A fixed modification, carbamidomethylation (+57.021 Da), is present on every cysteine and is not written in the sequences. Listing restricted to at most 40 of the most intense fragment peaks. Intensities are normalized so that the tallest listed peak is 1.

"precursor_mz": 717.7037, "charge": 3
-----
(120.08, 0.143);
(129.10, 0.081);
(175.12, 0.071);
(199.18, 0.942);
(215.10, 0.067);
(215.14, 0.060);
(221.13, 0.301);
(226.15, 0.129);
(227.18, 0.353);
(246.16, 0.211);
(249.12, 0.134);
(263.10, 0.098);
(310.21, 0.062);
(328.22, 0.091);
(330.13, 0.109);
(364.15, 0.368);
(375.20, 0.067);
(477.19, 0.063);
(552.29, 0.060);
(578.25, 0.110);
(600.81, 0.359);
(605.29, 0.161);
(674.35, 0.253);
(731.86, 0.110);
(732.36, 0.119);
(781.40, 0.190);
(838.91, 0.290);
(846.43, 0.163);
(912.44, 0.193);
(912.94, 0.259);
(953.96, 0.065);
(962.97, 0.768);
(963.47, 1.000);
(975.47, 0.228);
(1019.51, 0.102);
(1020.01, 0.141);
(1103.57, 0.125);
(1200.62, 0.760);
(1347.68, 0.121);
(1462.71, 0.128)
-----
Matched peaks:
ion	m/z
y1	175.12
y2	246.16
y3	375.20
y5	605.29
y7	846.43
y8	975.47
y9	1103.57
y9²⁺	552.29
y10	1200.62
y10²⁺	600.81
y11	1347.68
y11²⁺	674.35
y12	1462.71
y12²⁺	731.86
y13²⁺	781.40
y14²⁺	838.91
y15²⁺	912.44
y16²⁺	962.97
y17²⁺	1019.51
b2	227.18
b3	328.22
y16-H2O²⁺	953.96
b3-H2O	310.21
a2	199.18
internal DV	215.10
internal IT	215.14
internal TF-CO	221.13
internal PK	226.15
internal TF	249.12
internal FD	263.10
internal DVD	330.13
internal TFD	364.15
imm F	120.08
y12²⁺ isotope	732.36
y15²⁺ isotope	912.94
y16²⁺ isotope	963.47
y17²⁺ isotope	1020.01
Candidate: IITFDVDFPKEQLTEEAR
Posterior probability: 99%
Modifications: none | Elemental formula: C97H151N23O32 | Monoisotopic mass: 2150.0895 Da | Mass error: -0.1 ppm | Cleavages seen: 15 of 17 | Protein match: DnaJ homolog subfamily B member 11 (DNAJB11, Q9UBS4) | Residues: 319-336 | Order taken from the database: Q12-L13, T14-E15

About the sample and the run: The origin of the sample is Homo sapiens. The fragments were produced by HCD.